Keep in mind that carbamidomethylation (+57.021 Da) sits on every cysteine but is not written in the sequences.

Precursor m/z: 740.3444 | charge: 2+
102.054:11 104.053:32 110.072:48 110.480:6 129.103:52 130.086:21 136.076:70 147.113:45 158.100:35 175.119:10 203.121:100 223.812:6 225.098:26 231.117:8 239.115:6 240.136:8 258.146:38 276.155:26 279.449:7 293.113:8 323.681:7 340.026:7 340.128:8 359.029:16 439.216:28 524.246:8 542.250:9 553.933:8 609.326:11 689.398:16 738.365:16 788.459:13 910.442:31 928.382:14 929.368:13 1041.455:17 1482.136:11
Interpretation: MVDSHTAEGLYEK
ID confidence: 99%
Mods: none; Monoisotopic mass: 1478.6711 Da; Explained intensity: 77%; Bond coverage: 8 of 12; Measured neutral mass: 1478.674 Da
Fragment ions:
203.121 → a2+
136.076 → imm Y
129.103 → y1-H2O+
110.072 → imm H
147.113 → y1+
258.146 → y2-H2O+
104.053 → imm M
910.442 → y8+
439.216 → y3+
225.098 → SH internal
276.155 → y2+
130.086 → y1-NH3+
1041.455 → b10+
738.365 → y6+
928.382 → b9+
102.054 → imm E
609.326 → y5+
340.128 → DSH internal
231.117 → b2+
293.113 → YE internal
239.115 → HT internal

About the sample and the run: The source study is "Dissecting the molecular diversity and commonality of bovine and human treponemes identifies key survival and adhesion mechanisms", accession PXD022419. Sample conditions: organism: Treponema pedis; material: cell pellet. Digestion was done with trypsin. Which instrument? Q Exactive.